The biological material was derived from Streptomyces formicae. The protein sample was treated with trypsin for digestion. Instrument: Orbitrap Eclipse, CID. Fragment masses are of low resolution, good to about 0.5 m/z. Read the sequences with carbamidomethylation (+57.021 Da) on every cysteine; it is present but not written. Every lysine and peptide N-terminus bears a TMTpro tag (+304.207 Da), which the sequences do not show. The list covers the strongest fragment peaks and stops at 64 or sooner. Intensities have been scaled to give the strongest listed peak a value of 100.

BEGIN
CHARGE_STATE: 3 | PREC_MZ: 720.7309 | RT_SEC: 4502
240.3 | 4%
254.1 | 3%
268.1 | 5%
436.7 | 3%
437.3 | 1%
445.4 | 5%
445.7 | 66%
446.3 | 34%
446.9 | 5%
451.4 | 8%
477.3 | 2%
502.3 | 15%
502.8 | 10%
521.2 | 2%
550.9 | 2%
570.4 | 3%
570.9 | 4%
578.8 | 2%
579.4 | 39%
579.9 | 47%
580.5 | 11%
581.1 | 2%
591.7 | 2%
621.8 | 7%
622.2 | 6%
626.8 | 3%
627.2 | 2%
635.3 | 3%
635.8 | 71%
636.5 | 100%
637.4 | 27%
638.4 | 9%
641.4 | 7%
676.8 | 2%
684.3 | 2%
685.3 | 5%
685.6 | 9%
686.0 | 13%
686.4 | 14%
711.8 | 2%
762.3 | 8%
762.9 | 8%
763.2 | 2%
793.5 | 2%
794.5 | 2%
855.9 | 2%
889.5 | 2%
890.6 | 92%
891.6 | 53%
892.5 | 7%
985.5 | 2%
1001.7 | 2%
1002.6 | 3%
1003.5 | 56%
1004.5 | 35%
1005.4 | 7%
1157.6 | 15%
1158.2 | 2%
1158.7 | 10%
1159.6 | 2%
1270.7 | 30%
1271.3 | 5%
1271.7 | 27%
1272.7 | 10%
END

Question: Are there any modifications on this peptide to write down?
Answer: Nope.

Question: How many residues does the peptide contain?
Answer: The peptide is 16 residues long.

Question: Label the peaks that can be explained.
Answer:
451.4  y(1)
793.5  y(5)
890.6  y(6)
477.3  b(2)
762.3  b(13)++
445.7  y(6)++ or b(6)++
502.3  y(7)++ or b(7)++
579.4  y(9)++ or b(9)++
635.8  b(10)++ or y(10)++
1003.5  y(7) or b(7)
1157.6  b(9) or y(9)
1270.7  b(10) or y(10)
891.6  y(6) 13C

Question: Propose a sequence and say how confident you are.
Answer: GDPSDNLPGIPGVGEK (prob. 99%)

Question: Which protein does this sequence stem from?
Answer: DNA polymerase I (polA, A0ABY3WS99), residues 198 to 213.